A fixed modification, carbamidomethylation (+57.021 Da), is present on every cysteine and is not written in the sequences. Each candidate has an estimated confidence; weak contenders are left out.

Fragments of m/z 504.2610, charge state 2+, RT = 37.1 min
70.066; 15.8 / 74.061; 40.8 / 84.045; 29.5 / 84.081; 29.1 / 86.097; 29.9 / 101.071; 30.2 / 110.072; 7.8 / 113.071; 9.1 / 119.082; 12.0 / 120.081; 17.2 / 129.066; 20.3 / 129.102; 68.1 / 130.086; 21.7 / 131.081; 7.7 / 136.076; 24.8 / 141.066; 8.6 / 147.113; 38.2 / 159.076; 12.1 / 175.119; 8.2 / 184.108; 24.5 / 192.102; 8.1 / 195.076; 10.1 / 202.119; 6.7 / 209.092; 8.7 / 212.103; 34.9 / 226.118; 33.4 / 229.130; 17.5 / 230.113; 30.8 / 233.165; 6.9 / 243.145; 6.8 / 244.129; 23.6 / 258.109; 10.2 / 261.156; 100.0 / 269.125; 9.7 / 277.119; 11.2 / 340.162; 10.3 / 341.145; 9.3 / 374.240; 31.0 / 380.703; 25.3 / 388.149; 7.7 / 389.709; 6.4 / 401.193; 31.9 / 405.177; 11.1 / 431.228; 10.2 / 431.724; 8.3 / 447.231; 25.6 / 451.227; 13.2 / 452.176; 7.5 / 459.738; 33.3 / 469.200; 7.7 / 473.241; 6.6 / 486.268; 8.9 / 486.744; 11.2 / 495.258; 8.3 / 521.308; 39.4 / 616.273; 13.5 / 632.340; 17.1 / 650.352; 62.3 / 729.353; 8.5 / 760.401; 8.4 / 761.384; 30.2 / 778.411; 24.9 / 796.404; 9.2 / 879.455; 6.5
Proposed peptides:
* AGTQEFINK (confidence 99%)
Monoisotopic mass: 1006.5084 Da
Mass error: -0.9 ppm
Cleavages seen: 7 of 8
Measured neutral mass: 1006.507 Da
Order not shown by the fragments: A1-G2
Fragment annotation: 74.061 -> imm T, 84.045 -> imm E-H2O, 84.081 -> imm K-NH3, 86.097 -> imm L/I, 101.071 -> a2, 120.081 -> imm F, 129.066 -> b2, 129.102 -> y1-H2O, 130.086 -> y1-NH3, 131.081 -> int. GT-CO, 141.066 -> int. GT-H2O, 147.113 -> y1, 159.076 -> int. GT, 202.119 -> a3, 212.103 -> b3-H2O, 230.113 -> b3, 243.145 -> y2-H2O, 244.129 -> y2-NH3, 258.109 -> int. QE, 261.156 -> y2, 277.119 -> int. EF, 340.162 -> b4-H2O, 341.145 -> b4-NH3, 374.240 -> y3, 380.703 -> y6-H2O²⁺, 389.709 -> y6²⁺, 405.177 -> int. QEF, 431.228 -> y7-H2O²⁺, 459.738 -> y8-H2O²⁺, 469.200 -> b5-H2O, 495.258 -> p-H2O²⁺, 521.308 -> y4, 616.273 -> b6-H2O, 632.340 -> y5-H2O, 650.352 -> y5, 729.353 -> b7-H2O, 760.401 -> y6-H2O, 761.384 -> y6-NH3, 778.411 -> y6, 879.455 -> y7

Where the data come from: The material is from Segatella baroniae B14. Experimental condition: strain: B14; material: cells; medium: M2-B. The enzyme used for digestion was trypsin. MS/MS on Q Exactive HF, fragmentation by HCD.